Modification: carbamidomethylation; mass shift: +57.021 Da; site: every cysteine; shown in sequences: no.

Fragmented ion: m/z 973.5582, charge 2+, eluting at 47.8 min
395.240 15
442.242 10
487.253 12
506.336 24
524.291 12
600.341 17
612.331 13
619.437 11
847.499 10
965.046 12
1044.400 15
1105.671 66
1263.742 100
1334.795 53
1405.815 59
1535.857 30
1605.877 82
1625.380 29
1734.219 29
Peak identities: 506.336 = y4 | 1105.671 = y9 | 1263.742 = y11 | 1405.815 = y13 | 965.046 = prec-17^2+ | 600.341 = int(PLFEI)
Match: QLVAEAAGTPLFEIFVIK [90%]
PTMs: none; Elemental formula: C93H148N20O25; Error: +4.8 ppm; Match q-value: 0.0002; Precursor neutral mass: 1945.102 Da

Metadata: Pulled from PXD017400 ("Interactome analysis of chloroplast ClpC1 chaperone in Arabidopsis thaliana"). Sampled organism(s): Arabidopsis thaliana. The proteins were cleaved with trypsin. Recorded on Q Exactive.